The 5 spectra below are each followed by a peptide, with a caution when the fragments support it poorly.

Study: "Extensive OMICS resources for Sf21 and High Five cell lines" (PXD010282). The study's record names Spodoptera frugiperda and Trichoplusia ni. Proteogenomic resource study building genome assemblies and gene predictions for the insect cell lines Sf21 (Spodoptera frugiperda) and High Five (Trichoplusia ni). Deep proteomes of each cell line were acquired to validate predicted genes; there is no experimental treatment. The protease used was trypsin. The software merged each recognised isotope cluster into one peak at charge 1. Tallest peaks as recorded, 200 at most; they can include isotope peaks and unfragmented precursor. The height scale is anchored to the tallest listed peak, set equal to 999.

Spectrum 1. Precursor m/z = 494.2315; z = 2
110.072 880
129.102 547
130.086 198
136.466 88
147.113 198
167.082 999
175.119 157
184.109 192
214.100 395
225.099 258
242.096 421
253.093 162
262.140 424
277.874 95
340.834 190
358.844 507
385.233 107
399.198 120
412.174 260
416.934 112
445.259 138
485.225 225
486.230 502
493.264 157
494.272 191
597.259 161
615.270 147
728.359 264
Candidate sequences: {"QMLESHDK": "almost certain"}
Modifications: none
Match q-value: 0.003
Observed mass: 986.448 Da
Residues the ladder does not order: Q1-M2
Peak labels:
110.07	immonium H
129.10	y1-H2O
486.23	y4
262.14	y2
242.10	b2-H2O
728.36	y6
412.17	b7-H2O++
225.10	SH internal
485.23	p-H2O++
130.09	y1-NH3
147.11	y1
253.09	HD internal
597.26	y5-H2O
615.27	y5
399.20	y3

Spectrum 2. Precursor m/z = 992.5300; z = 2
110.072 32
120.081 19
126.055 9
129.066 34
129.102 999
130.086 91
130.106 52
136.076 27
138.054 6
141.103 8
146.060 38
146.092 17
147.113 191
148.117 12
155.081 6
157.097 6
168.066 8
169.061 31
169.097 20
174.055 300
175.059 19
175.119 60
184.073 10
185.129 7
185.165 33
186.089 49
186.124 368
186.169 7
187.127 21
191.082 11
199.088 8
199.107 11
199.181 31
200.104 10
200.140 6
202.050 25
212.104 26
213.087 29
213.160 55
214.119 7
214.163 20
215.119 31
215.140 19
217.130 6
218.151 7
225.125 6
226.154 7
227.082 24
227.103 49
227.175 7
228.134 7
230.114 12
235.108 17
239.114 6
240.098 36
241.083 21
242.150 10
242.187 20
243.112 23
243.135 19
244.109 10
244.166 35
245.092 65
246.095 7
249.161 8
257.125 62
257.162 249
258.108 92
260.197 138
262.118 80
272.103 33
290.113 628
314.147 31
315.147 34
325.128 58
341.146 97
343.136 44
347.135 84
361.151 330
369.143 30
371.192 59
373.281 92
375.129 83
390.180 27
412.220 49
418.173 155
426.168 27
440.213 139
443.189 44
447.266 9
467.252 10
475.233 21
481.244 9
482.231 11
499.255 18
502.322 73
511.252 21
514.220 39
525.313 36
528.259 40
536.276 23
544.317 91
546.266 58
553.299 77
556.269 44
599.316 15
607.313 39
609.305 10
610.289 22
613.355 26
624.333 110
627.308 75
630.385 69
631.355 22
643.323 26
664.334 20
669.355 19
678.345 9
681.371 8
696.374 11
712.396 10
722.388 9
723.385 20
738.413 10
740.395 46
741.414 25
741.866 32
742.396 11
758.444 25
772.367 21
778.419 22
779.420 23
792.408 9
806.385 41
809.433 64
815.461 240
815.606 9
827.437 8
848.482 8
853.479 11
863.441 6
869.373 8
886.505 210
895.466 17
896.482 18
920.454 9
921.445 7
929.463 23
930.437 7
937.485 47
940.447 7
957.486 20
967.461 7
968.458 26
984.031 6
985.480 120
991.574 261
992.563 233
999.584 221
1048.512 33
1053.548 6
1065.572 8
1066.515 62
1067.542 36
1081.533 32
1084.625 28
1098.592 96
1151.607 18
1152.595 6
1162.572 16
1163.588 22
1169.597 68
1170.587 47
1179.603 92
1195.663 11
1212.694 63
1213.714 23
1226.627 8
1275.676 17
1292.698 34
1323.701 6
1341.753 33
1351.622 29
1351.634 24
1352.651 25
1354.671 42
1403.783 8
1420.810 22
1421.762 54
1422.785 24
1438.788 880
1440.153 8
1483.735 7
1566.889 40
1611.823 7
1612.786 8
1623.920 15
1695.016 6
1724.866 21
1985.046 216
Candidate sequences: none found
Observed mass: 1983.045 Da

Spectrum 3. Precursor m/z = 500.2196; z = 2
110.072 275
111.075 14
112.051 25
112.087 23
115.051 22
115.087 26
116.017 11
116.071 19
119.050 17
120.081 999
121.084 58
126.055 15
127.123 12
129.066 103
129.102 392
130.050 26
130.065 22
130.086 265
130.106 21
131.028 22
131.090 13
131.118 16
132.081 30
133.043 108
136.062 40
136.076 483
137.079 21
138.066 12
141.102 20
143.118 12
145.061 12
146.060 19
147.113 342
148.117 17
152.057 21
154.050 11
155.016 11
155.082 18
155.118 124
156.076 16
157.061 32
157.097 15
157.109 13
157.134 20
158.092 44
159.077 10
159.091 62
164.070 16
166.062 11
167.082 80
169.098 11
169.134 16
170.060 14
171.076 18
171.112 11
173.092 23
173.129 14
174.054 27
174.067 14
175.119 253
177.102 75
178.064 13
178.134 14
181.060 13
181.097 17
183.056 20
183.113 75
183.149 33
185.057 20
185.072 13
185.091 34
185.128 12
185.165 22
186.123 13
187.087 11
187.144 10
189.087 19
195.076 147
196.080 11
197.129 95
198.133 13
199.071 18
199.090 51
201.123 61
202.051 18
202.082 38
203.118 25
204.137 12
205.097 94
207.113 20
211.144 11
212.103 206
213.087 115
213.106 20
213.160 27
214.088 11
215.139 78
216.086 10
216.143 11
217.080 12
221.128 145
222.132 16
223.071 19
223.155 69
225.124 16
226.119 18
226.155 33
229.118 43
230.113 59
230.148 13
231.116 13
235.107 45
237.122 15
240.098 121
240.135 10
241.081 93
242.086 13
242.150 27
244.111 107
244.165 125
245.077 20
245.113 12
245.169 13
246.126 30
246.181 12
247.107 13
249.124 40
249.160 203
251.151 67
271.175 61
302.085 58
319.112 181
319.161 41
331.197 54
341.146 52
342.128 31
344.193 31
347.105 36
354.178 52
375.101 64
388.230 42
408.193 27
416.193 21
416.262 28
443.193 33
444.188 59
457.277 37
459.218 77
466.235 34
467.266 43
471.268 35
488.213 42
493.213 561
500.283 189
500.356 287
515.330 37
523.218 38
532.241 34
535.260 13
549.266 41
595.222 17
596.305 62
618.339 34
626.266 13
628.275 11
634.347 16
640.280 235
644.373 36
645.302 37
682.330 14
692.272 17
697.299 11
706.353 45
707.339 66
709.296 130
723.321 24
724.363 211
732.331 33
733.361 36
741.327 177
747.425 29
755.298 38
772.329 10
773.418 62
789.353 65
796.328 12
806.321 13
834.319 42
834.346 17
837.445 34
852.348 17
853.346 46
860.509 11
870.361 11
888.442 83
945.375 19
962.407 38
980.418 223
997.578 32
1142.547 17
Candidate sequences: not identified
Observed mass: 998.425 Da

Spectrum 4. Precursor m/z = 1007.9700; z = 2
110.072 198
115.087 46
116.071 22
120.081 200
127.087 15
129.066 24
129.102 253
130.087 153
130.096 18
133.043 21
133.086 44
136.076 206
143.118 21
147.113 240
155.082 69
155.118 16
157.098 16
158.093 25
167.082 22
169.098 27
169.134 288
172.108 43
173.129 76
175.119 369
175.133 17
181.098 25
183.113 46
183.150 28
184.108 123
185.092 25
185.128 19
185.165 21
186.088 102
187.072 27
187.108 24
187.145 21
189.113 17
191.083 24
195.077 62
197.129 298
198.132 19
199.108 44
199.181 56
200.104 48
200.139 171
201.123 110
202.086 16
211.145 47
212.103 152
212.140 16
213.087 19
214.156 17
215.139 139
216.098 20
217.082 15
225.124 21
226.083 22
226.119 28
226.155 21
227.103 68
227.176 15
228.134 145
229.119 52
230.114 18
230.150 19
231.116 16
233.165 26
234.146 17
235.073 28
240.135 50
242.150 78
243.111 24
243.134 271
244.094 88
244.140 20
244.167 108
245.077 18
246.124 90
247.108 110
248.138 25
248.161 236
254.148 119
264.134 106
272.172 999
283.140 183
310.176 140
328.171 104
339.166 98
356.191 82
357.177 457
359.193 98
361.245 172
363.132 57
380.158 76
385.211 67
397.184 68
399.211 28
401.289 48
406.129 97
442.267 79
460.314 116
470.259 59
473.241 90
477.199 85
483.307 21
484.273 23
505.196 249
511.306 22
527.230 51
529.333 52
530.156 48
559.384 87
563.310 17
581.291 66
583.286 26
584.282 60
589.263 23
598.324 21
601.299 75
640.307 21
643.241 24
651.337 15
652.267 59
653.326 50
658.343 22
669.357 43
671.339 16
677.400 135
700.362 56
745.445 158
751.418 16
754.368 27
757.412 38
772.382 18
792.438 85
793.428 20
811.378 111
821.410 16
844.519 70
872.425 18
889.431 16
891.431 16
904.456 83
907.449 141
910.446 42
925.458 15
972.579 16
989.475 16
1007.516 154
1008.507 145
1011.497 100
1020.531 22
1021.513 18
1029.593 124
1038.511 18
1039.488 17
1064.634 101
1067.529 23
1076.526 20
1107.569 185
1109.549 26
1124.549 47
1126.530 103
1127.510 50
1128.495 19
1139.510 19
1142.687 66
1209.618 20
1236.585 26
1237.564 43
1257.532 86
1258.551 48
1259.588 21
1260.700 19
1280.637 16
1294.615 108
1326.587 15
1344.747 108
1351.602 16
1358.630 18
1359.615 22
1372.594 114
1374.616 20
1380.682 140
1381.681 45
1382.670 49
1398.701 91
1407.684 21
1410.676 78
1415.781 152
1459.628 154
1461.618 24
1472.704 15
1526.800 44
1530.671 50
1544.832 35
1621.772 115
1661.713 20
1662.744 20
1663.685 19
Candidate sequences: {"NPGQFLSM(ox)GYGFVQYYK": "almost certain"}
Modifications: oxidation on M8
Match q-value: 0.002
Observed mass: 2013.925 Da
Residues the ladder does not order: N1-P2, G3-Q4, F5-M8, G11-F12
Peak labels:
129.10	y1-H2O
147.11	y1
136.08	immonium Y
120.08	immonium F
130.09	y1-NH3
212.10	b2
310.18	y2
184.11	a2
1294.62	y11-CH4SO
473.24	y3
904.46	y7
380.16	b4-NH3
601.30	y4
397.18	b4
195.08	b2-NH3
700.36	y5
527.23	b5-NH3
1124.55	y9
583.29	y4-H2O
1067.53	y8
640.31	b6-NH3

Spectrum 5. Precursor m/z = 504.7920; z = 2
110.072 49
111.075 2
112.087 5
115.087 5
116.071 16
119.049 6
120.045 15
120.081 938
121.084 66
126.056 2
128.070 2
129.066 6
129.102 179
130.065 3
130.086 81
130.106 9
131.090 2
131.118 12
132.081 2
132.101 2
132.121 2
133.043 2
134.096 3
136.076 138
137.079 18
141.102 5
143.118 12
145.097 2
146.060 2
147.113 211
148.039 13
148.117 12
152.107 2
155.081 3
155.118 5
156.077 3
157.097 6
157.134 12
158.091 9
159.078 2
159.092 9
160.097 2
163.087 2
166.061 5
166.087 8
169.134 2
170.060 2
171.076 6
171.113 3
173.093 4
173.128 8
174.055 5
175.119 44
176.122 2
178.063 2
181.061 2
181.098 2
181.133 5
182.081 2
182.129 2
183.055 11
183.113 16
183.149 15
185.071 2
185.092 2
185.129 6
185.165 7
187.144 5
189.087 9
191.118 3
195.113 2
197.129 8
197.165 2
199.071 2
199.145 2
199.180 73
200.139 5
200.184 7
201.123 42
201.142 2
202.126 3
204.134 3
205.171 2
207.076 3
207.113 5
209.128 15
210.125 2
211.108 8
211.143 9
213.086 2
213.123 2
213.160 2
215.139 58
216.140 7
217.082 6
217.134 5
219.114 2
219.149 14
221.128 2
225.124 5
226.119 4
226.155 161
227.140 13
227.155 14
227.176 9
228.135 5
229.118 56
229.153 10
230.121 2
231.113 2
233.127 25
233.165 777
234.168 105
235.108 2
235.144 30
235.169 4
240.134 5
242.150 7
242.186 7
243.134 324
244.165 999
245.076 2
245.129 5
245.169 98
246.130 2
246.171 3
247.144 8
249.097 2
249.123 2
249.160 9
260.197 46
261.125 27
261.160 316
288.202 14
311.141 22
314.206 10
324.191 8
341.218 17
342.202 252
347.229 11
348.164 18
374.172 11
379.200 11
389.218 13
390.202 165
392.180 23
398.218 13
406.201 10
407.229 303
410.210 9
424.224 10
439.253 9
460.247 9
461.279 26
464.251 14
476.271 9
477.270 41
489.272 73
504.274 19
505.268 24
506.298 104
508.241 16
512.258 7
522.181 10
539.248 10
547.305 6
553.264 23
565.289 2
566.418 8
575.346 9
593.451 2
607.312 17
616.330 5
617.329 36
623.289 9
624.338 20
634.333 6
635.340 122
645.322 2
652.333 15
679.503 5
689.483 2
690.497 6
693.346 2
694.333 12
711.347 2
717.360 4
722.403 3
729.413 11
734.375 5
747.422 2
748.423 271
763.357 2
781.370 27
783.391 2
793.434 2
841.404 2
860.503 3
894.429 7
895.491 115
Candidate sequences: {"IFLEVYPK": "more likely than not", "IFIEVYPK": "less likely"}
Observed mass: 1007.569 Da
Peak labels, taking the likeliest candidate:
244.17	y2
120.08	immonium F
233.17	a2
243.13	LE internal
261.16	b2
407.23	y3
748.42	y6
342.20	LEV internal
147.11	y1
129.10	y1-H2O
390.20	y3-NH3
226.16	y2-H2O
136.08	immonium Y
635.34	y5
895.49	y7
234.17	a2 13C
245.17	y2 13C
130.09	y1-NH3
489.27	y4-NH3
121.08	immonium F 13C
215.14	LE-CO internal
229.12	EV internal
201.12	EV-CO internal
617.33	y5-H2O
261.13	YP internal
233.13	YP-CO internal
505.27	LEVY internal
392.18	EVY internal
137.08	immonium Y 13C
389.22	y3-H2O
227.14	y2-NH3
148.12	y1 13C
374.17	EVY-H2O internal
130.11	y1-H2O 13C
324.19	LEV-H2O internal
211.11	EV-H2O internal
216.14	LE-CO internal 13C
225.12	LE-H2O internal
235.17	a2 13C2
246.17	y2 13C2
202.13	EV-CO internal 13C
230.12	EV internal 13C
131.09	y1-NH3 13C